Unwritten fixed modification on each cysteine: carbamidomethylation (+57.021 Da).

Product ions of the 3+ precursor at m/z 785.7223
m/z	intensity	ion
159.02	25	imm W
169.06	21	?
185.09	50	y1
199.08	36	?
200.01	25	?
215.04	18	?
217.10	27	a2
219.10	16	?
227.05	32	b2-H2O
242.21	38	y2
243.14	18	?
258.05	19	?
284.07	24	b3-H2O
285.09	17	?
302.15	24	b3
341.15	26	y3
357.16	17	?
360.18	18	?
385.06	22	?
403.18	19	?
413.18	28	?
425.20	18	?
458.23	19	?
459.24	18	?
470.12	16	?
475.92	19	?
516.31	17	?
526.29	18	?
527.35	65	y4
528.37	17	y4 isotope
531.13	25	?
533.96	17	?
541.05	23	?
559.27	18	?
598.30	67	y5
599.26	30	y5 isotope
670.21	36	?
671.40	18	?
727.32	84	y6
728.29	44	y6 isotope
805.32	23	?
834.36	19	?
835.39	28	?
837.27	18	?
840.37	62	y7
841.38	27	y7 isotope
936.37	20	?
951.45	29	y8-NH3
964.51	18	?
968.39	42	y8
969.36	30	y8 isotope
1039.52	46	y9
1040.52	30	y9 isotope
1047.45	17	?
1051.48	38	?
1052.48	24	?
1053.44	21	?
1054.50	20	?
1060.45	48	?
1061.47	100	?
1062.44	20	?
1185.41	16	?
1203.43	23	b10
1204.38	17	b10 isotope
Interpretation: LMGMTPWEQELAQLEAWVGR(+10) 99%
Elemental formula: C99[13C]6H161N23[15N]4O30S2
Theoretical neutral mass: 2354.1427 Da
Precursor mass error: +1.0 ppm
Share of listed intensity explained: 47%
Protein: Rho guanine nucleotide exchange factor 1 (ARHGEF1, Q92888)
Taxon: Homo sapiens
Precursor neutral mass: 2354.145 Da

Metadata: The origin of the sample is Homo sapiens. Instrument = Orbitrap Fusion. Low-resolution MS/MS; allow 0.5 m/z on fragment masses.